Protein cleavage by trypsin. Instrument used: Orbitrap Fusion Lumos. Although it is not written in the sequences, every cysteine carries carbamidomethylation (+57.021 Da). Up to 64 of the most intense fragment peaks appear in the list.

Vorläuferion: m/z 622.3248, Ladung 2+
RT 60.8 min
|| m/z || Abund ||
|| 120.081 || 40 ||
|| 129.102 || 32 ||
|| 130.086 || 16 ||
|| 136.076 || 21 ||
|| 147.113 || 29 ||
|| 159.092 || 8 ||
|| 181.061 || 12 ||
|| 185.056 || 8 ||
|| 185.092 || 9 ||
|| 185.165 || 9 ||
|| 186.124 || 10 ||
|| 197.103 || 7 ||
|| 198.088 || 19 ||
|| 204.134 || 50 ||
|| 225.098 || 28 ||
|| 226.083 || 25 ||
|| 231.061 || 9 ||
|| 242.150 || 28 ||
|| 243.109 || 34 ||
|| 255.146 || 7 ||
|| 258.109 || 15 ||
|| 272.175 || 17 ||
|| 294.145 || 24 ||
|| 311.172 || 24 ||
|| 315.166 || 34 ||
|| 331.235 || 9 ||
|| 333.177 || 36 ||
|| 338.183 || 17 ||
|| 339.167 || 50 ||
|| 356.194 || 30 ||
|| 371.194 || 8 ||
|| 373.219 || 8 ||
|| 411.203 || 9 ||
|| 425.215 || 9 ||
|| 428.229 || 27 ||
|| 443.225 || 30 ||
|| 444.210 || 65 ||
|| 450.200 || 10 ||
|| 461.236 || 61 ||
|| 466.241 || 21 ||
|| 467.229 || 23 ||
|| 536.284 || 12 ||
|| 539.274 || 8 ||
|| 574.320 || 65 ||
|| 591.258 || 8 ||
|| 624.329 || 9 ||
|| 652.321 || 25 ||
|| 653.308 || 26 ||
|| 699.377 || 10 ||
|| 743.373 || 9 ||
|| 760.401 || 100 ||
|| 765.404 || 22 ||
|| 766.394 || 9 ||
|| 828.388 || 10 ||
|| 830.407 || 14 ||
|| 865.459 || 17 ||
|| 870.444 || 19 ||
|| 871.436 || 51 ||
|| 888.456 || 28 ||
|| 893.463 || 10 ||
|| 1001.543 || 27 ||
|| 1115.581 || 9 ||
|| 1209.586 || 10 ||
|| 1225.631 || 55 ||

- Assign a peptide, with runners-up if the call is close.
  QNLQWIQEGK [0.99]

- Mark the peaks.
  m/z 129.102: y1-H2O
m/z 130.086: y1-NH3
m/z 147.113: y1
m/z 159.092: immonium W
m/z 186.124: y2-H2O
m/z 204.134: y2
m/z 225.098: b2-H2O
m/z 226.083: b2-NH3
m/z 242.150: int(LQ)
m/z 243.109: b2
m/z 258.109: int(QE)
m/z 315.166: y3-H2O
m/z 333.177: y3
m/z 338.183: b3-H2O
m/z 339.167: b3-NH3
m/z 356.194: b3
m/z 371.194: int(IQE)
m/z 428.229: int(LQW)
m/z 443.225: y4-H2O
m/z 444.210: y4-NH3
m/z 461.236: y4
m/z 466.241: b4-H2O
m/z 467.229: b4-NH3
m/z 574.320: y5
m/z 652.321: b5-H2O
m/z 653.308: b5-NH3
m/z 743.373: y6-NH3
m/z 760.401: y6
m/z 765.404: b6-H2O
m/z 766.394: b6-NH3
m/z 870.444: y7-H2O
m/z 871.436: y7-NH3
m/z 888.456: y7
m/z 893.463: b7-H2O
m/z 1001.543: y8
m/z 1115.581: y9

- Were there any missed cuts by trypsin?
  None.

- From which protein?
  Prostaglandin reductase 1 (g.15694, A0A1B6H016, Cuerna arida), residues 296 to 305.